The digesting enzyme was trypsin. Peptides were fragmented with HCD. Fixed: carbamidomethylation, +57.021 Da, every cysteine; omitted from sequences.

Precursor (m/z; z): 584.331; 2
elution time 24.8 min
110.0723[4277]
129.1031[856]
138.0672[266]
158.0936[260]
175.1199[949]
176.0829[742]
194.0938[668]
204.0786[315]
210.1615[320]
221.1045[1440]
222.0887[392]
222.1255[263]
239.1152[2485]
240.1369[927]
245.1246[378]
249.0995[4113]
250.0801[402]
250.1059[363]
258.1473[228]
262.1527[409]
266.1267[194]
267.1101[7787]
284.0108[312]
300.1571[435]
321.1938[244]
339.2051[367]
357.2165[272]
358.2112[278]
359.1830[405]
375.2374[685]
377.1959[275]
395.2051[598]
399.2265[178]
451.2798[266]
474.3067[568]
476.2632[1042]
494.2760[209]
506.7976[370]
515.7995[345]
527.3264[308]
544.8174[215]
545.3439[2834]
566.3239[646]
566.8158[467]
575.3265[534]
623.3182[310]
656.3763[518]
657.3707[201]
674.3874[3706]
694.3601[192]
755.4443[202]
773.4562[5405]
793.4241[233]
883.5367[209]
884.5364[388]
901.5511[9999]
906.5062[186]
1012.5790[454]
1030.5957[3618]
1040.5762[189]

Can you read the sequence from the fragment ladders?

Precursor m/z 584.331, charge 2+, neutral mass 1166.647 Da.

y ladder (C-terminus first), start = water + proton (19.018):
y1 175.1199: +156.1021 = R
y2 262.1527: +87.0328 = S
y3 375.2374: +113.0847 = L/I
y4 474.3067: +99.0693 = V
y5 545.3439: +71.0372 = A
y6 674.3874: +129.0435 = E
y7 773.4562: +99.0688 = V
y8 901.5511: +128.0949 = K
y9 1030.5957: +129.0446 = E
Remaining mass between the last y ion and MH+: 137.06 = H

For the b series, read from the N-terminus and start from a proton (1.007):
b2 267.1101: +266.1028 = a gap (could be E + H, in either order)
b3 395.2051: +128.0950 = K
b4 494.2760: +99.0709 = V
b5 623.3182: +129.0422 = E
b6 694.3601: +71.0419 = A
b7 793.4241: +99.0640 = V
b8 906.5062: +113.0821 = L/I
Mass difference, last b ion to MH+ minus H2O: 243.14 = a gap (could be D + K, or R + S, in either order)

Spectrum assigned to HEKVEAVLSR (calc. 1166.641 Da). These steps cannot tell L from I.

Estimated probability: 0.99
What each peak is: 110.07 immonium H, 158.09 y1-NH3, 175.12 y1, 239.12 a2, 240.14 int(EK-H2O), 245.12 y2-NH3, 249.10 b2-H2O, 258.15 int(EK), 262.15 y2, 267.11 b2, 300.16 int(VEA), 339.21 int(EKV-H2O), 357.22 int(EKV), 358.21 y3-NH3, 375.24 y3, 377.20 b3-H2O, 395.21 b3, 399.23 int(VEAV), 451.28 y8 2+, 474.31 y4, 476.26 b4-H2O, 494.28 b4, 506.80 y9-H2O 2+, 515.80 y9 2+, 545.34 y5, 575.33 prec-H2O 2+, 623.32 b5, 656.38 y6-H2O, 674.39 y6, 694.36 b6, 755.44 y7-H2O, 773.46 y7, 793.42 b7, 883.54 y8-H2O, 901.55 y8, 906.51 b8, 1012.58 y9-H2O, 1030.60 y9